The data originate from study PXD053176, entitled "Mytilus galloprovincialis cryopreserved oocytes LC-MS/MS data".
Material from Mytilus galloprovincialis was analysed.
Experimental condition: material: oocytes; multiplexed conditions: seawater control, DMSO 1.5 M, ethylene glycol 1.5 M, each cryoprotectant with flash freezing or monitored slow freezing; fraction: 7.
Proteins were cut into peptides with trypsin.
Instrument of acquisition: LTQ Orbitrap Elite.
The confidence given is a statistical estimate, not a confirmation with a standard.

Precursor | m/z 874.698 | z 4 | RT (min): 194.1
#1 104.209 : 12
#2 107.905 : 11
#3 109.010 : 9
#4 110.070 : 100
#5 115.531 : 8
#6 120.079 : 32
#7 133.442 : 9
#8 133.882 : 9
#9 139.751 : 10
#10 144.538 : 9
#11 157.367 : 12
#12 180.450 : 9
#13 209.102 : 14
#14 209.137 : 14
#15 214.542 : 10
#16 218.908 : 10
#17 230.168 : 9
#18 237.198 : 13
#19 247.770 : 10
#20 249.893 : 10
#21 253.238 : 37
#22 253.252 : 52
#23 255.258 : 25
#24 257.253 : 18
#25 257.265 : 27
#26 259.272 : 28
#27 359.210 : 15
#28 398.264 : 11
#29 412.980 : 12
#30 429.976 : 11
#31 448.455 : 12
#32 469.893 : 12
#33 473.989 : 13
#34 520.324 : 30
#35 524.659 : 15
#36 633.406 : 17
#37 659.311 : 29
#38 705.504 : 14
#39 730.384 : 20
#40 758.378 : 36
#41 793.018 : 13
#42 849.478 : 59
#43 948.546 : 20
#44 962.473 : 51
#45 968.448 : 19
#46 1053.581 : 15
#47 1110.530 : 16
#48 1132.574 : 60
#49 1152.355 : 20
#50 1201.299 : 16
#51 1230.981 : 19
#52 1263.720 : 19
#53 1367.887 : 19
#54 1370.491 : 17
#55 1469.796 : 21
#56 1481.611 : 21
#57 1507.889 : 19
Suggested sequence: [+229.1629]-EGENVFGVAHIFASFNDTFVHVTDLSGK[+229.1629], 90%
Mods: a TMT 6/10/11-plex tag on the N-terminus and a TMT 6/10/11-plex tag on K28
Calculated monoisotopic mass: 3494.7876 Da
Explained intensity: 41%
Protein's organism: Mytilus galloprovincialis
Neutral mass: 3494.763 Da
Labelled peaks: 110.07 imm(H) | 1132.57 b_9 | 849.48 y_6 | 962.47 b_7 | 758.38 b_5 | 120.08 imm(F) | 520.32 y_3 | 659.31 b_4 | 948.55 y_7 | 730.38 a_5 | 633.41 y_4 | 359.21 b_1 | 230.17 whole tag